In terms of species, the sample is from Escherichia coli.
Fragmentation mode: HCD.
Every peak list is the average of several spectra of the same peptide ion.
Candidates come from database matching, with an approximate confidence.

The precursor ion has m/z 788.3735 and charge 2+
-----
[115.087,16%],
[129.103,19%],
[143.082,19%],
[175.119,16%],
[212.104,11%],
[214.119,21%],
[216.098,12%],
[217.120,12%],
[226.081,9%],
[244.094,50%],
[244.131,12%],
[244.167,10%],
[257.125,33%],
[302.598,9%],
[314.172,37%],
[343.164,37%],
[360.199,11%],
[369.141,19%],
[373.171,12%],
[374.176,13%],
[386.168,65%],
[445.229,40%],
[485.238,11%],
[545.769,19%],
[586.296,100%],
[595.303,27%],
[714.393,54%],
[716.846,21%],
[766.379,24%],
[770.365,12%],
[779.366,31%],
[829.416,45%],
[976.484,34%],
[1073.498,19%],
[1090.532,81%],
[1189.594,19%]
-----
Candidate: VNE(+43.99)VNFDKPENAR, very strong, 99%
Chemical formula: C66H102N20O25
Explained intensity: 59%
Bond coverage: 9 of 12
Source protein: Transcription termination factor Rho (rho, P0AG30)
Protein's organism: Escherichia coli
Matched peaks: 175.119: y1 | 360.199: y3 | 586.296: y5 | 714.393: y6 | 829.416: y7 | 976.484: y8 | 1090.532: y9 | 545.769: y9^2 | 1189.594: y10 | 595.303: y10^2 | 214.119: b2 | 1073.498: y9-NH3 | 369.141: b3-H2O | 779.366: p-H2O^2 | 216.098: internal EN-CO | 226.081: internal EN-H2O | 244.094: internal EN | 244.131: internal DK